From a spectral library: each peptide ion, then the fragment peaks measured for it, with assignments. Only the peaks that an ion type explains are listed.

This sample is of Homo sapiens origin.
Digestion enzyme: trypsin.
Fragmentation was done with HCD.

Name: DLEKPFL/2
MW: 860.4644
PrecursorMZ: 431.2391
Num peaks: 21
120.08 74 imm F
132.10 105 y_1+
201.12 999 a_2+
211.11 13 b_2-H2O+
217.13 104 int(PF-CO)
226.15 14 int(KP)
229.12 95 b_2+
240.13 59 int(EK-H2O)
243.13 11 int(LE)
245.13 209 int(PF)
258.14 18 int(EK)
279.17 80 y_2+
355.20 11 int(EKP)
373.22 24 int(KPF)
376.22 459 y_3+
502.27 37 int(EKPF)
504.32 72 y_4+
583.31 14 b_5+
615.35 53 y_5-H2O+
633.36 149 y_5+
712.37 11 b_6-H2O+
Conf.: 98%

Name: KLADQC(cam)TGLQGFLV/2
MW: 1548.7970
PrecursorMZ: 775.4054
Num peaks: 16
101.07 176 imm Q
120.08 999 imm F
231.17 597 y_2+
242.19 115 b_2+
318.18 144 int(GFL)
333.16 80 int(QGF)
428.25 124 b_4+
494.25 71 b_9++
558.28 120 b_10++
586.79 374 b_11++
874.40 182 b_8+
987.49 400 b_9+
1115.55 147 b_10+
1172.57 535 b_11+
1301.63 104 b_12-H2O+
1319.64 412 b_12+
Conf.: 99%

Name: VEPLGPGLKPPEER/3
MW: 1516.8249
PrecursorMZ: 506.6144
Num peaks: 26
102.06 219 imm E
175.12 275 y_1+
183.15 449 int(PL-CO)
201.12 834 a_2+
211.14 149 int(PL)
212.10 74 int(GPG)
227.10 153 int(EP)
229.12 408 b_2+
268.17 158 int(PLG)
304.16 326 y_2+
314.16 317 y_5++
325.19 171 int(LGPG)
326.17 215 b_3+
396.26 115 int(PGLK)
430.58 171 y_12+++
511.78 287 y_9++
530.26 169 y_4+
535.32 106 int(PLGPGL)
540.29 779 y_10++
596.84 373 y_11++
627.31 954 y_5+
645.36 999 y_12++
700.88 105 y_13-H2O++
755.40 145 y_6+
1022.55 81 y_9+
1079.58 154 y_10+
Conf.: 99%

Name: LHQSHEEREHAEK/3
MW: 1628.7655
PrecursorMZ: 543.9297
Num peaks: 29
110.07 357 imm H
129.10 248 y_1-H2O+
130.09 194 y_1-NH3+
147.11 268 y_1+
223.16 248 a_2+
251.15 858 b_2+
258.14 114 y_2-H2O+
266.12 80 int(HQ)
276.16 101 y_2+
347.19 104 y_3+
379.21 115 b_3+
449.72 173 y_7++
484.25 44 y_4+
506.23 999 y_12+++
537.93 87 p-H2O+++
538.26 129 p-NH3+++
573.77 44 b_9++
582.77 133 y_9++
626.29 347 y_10++
642.30 102 b_10++
677.82 75 b_11++
681.31 296 y_11-H2O++
681.81 516 y_11-NH3++
690.32 588 y_11++
732.34 38 b_6+
742.34 146 b_12++
758.85 126 y_12++
898.44 35 y_7+
1027.48 51 y_8+
Conf.: 99%